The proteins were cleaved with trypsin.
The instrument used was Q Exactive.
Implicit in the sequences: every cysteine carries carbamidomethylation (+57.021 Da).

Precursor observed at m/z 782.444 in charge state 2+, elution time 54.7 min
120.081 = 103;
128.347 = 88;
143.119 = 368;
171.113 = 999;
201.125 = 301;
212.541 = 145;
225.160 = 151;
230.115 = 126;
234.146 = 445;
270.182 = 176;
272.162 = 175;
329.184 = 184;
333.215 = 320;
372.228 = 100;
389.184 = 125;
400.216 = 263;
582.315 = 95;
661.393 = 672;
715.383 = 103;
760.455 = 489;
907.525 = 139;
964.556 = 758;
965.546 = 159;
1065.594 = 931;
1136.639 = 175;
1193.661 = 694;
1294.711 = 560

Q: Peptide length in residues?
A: 17 amino acid residues.

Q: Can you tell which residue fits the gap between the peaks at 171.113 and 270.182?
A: For a gap of 99.069, the match is valine (V), with residue mass 99.068.

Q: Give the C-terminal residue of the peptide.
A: Lysine, K.

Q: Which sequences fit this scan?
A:
  VAVTGATGFVGSALVSK [very high, 99%]

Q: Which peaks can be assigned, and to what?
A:
  120.081 imm F
  143.119 a2
  171.113 b2
  201.125 int(VT)
  230.115 int(TGA)
  234.146 y2
  270.182 b3
  272.162 int(AVT)
  329.184 int(AVTG)
  333.215 y3
  661.393 y7
  760.455 y8
  907.525 y9
  964.556 y10
  1065.594 y11
  1136.639 y12
  1193.661 y13
  1294.711 y14